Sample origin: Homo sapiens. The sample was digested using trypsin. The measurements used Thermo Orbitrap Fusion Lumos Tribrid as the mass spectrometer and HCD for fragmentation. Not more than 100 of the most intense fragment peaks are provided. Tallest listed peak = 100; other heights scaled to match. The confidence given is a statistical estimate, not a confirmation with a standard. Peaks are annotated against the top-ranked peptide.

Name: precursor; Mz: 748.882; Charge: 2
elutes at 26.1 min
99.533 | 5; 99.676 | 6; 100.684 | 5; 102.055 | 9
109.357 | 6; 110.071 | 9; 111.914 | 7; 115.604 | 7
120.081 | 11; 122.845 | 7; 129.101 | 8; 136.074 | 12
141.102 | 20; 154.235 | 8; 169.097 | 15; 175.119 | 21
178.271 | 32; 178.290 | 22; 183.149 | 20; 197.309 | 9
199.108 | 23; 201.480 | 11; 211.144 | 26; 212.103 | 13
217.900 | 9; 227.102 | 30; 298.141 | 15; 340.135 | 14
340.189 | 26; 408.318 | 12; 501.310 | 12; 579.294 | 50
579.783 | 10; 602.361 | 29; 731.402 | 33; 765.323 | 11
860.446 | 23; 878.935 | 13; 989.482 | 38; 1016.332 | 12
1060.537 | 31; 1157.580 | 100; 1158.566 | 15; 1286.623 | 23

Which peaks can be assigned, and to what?
175.119 y1 +R; 602.361 y5; 731.402 y6 +E; 860.446 y7 +E; 989.482 y8 +E; 1060.537 y9 +A; 1157.580 y10 +P; 579.294 y10++; 1286.623 y11 +E; 211.144 b2 +LP; 340.189 b3 +E; 183.149 a2; 141.102 internal-PA-CO; 169.097 internal-PA; 199.108 internal-PE-CO; 227.102 internal-PE; 298.141 internal-EPA; 102.055 immonium E

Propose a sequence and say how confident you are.
1. LPEPAEEESQVLR - 99%

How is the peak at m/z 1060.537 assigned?
The signal at m/z 1060.537 is annotated y9: the last 9 residues (AEEESQVLR), charge 1+.

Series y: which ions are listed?
y1, y5, y6, y7, y8, y9, y10 and y11.

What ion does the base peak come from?
m/z 1157.580 is labelled y10, which refers to the last 10 residues (PAEEESQVLR), charge 1+.

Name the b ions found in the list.
b2 and b3.